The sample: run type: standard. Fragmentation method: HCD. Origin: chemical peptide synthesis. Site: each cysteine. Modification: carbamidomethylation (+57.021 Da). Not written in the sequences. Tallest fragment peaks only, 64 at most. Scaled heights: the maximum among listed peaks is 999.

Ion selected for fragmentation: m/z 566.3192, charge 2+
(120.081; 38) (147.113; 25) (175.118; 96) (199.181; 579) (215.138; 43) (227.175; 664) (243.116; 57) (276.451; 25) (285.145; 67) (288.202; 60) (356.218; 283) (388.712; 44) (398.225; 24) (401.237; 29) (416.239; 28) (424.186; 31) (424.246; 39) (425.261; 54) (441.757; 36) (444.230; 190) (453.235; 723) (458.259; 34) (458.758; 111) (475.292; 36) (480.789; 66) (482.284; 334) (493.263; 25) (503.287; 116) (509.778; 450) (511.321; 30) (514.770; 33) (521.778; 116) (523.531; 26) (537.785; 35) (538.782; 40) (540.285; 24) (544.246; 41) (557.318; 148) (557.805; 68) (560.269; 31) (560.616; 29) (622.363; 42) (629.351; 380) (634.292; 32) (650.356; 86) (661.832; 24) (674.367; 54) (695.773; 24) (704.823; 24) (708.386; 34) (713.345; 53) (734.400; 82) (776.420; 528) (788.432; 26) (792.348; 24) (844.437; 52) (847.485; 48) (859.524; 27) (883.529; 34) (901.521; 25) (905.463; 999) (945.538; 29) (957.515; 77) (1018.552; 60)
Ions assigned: 905.463 -> y(7), 453.235 -> y(7)++, 227.175 -> b(2), 199.181 -> a(2), 776.420 -> y(6), 509.778 -> y(8)++, 629.351 -> y(5), 482.284 -> y(4), 356.218 -> b(3), 444.230 -> y(7)-H2O++, 557.318 -> prec-H2O++, 503.287 -> b(4), 175.118 -> y(1), 650.356 -> b(5), 957.515 -> b(8), 557.805 -> prec-NH3++, 288.202 -> y(2), 1018.552 -> y(8), 425.261 -> y(3), 844.437 -> b(7), 388.712 -> y(6)++, 622.363 -> a(5), 120.081 -> immonium F, 475.292 -> a(4), 424.186 -> internal-EFF
Proposed sequence: LLEFFGHLR
Estimated confidence: almost certain, 99%
Formula: C55H82N14O12
Precursor error: +0.2 ppm
Order not fixed by the main ion series: none